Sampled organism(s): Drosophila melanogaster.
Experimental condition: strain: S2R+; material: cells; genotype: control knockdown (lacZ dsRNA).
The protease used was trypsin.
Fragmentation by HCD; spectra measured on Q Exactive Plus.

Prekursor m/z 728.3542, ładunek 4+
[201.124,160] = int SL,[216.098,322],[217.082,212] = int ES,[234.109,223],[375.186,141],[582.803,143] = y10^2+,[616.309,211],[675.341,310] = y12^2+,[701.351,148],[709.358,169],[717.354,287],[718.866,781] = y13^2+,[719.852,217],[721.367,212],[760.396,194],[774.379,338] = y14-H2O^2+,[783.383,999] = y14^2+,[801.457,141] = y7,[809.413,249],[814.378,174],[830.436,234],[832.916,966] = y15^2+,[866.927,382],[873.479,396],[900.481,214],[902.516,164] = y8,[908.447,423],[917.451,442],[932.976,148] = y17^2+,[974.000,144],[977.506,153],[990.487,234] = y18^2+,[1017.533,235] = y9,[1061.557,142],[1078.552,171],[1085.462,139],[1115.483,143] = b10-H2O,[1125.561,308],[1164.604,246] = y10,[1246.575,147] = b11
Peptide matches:
1. IKDM(+15.99)NNQADSLVESGQFDTAGIQEKR (0.90)
Formula: C120H196N36O46S | Monoisotopic mass: 2909.3825 Da | Bonds covered: 10 of 25 | From protein: Spectrin alpha chain (alpha-Spec, P13395) | Location: 1662-1687 | Precursor neutral mass: 2909.388 Da